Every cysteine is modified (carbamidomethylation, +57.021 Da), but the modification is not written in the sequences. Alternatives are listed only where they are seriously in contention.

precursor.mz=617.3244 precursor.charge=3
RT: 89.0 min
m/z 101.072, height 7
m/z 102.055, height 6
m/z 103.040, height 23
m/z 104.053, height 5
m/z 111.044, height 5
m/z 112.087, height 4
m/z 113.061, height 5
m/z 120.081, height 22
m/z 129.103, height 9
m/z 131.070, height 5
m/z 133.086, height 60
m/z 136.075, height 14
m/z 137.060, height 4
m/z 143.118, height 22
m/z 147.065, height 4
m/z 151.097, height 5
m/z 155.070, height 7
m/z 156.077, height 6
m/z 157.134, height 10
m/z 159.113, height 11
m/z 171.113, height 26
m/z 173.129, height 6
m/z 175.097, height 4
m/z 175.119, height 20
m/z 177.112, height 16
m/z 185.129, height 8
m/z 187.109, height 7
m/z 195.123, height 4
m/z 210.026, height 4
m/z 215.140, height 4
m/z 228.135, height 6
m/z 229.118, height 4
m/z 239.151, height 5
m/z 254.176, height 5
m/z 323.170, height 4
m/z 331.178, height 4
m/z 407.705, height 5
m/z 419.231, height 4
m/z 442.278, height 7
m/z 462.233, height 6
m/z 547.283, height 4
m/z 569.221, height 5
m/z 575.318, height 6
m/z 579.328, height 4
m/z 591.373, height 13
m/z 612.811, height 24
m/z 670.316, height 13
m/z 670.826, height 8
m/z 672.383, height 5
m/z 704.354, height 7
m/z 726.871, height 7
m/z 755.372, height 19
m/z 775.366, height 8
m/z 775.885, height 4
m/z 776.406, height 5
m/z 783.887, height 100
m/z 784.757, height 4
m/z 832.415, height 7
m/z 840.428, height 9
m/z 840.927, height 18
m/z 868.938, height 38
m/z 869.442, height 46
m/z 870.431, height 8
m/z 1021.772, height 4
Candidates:
1. LGIGGLDNEFQDIFRR: 0.99
Monoisotopic mass: 1848.9482 Da
Precursor mass error: +1.7 ppm
Bond coverage: 9 of 15
Precursor neutral mass: 1848.951 Da
Order not fixed by the main ion series: L6-D7, N8-E9, F10-D12, I13-R15
Assigned peaks: 101.072 (immonium Q), 102.055 (immonium E), 112.087 (immonium R-NH3), 120.081 (immonium F), 143.118 (a2+), 171.113 (b2+), 175.119 (y1+), 228.135 (int(GIG)), 229.118 (int(LD)), 591.373 (y4+), 612.811 (y9++), 726.871 (y11++), 755.372 (y12++), 783.887 (y13++), 840.428 (y14++), 840.927 (y14++ isotope), 868.938 (y15++), 869.442 (b9+)

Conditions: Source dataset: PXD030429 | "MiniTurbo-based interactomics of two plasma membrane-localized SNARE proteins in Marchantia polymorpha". Sample species: Marchantia polymorpha. Digest: trypsin. Acquired on Q Exactive with HCD.